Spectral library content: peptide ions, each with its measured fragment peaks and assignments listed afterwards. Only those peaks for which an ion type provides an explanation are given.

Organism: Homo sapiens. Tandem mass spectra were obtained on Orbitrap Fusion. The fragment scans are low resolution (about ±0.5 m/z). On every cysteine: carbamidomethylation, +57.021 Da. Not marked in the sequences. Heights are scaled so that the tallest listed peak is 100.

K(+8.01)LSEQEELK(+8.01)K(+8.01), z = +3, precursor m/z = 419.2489
137.1; 100% "y1-H2O" | 155.1; 19% "y1" | 250.1; 10% "b2" | 291.2; 19% "y2"
319.2; 6% "b3-H2O" | 337.1; 5% "b3" | 404.2; 8% "y3" | 448.2; 7% "b4-H2O"
483.2; 8% "b8^2+" | 533.4; 9% "y4" | 662.4; 4% "y5"
Confidence: confident, 99%

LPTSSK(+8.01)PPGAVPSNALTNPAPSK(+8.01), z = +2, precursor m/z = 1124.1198
183.1; 11% "a2" | 211.1; 10% "b2" | 224.1; 8% "y2-H2O" | 312.1; 10% "b3"
339.2; 41% "y3" | 381.2; 8% "b4-H2O" | 399.1; 11% "b4" | 458.2; 9% "a5"
468.2; 21% "b5-H2O" | 486.3; 18% "b5" | 507.3; 24% "y5" | 508.3; 9% "y5 M+1"
604.2; 13% "b6-H2O or y6-NH3" | 621.4; 9% "y6" | 622.3; 89% "b6" | 623.3; 28% "b6 M+1"
701.3; 9% "b7-H2O" | 719.3; 11% "b7" | 722.3; 8% "y7" | 813.7; 50% "y17^2+"
881.7; 14% "y18^2+" | 944.5; 10% "b10" | 968.7; 8% "y20^2+" | 1025.5; 10% "b11-H2O"
1043.5; 22% "b11" | 1044.5; 16% "b11 M+1" | 1114.9; 8% "parent-H2O^2+" | 1204.6; 39% "y12"
1205.6; 26% "y12 M+1" | 1303.6; 9% "y13" | 1304.6; 8% "y13 M+1" | 1431.7; 9% "y15"
1528.7; 17% "y16" | 1529.7; 15% "y16 M+1" | 1608.7; 9% "y17-NH3 or b17-H2O" | 1625.7; 87% "y17"
1626.7; 100% "b17" | 1627.7; 53% "b17 M+1"
Confidence: confident, 99%

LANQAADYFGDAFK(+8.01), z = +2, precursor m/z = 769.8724
136.1; 14% "Imm-Y" | 137.1; 22% "y1-H2O" | 155.1; 22% "y1" | 157.2; 36% "a2"
185.1; 43% "b2" | 299.2; 25% "b3" | 302.2; 25% "y2" | 373.3; 40% "y3"
410.2; 8% "b4-NH3" | 427.2; 15% "b4" | 481.2; 9% "b5-NH3" | 488.2; 18% "y4"
498.3; 10% "b5" | 545.3; 49% "y5" | 546.3; 9% "y5 M+1" | 692.3; 46% "y6"
693.3; 14% "y6 M+1" | 855.4; 53% "y7" | 856.4; 21% "y7 M+1" | 970.4; 55% "y8"
971.4; 26% "y8 M+1" | 1041.4; 100% "y9" | 1042.4; 56% "y9 M+1" | 1112.5; 86% "y10"
1113.4; 50% "y10 M+1" | 1240.5; 9% "y11" | 1354.5; 8% "y12"
Confidence: confident, 99%

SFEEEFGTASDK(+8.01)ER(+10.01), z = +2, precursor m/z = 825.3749
185.1; 39% "y1" | 207.1; 89% "a2" | 235.1; 47% "b2" | 364.1; 27% "b3"
413.2; 32% "y7^2+" | 450.3; 35% "y3" | 493.2; 15% "b4" | 652.3; 17% "y5"
708.4; 12% "y12^2+" | 723.3; 27% "y6" | 881.4; 100% "y8" | 882.4; 29% "y8 M+1"
1010.5; 11% "y9-H2O" | 1028.5; 83% "y9" | 1029.4; 27% "y9 M+1" | 1157.5; 41% "y10"
1158.5; 21% "y10 M+1" | 1286.5; 32% "y11" | 1287.5; 17% "y11 M+1" | 1415.6; 16% "y12"
1416.6; 11% "y12 M+1"
Confidence: confident, 99%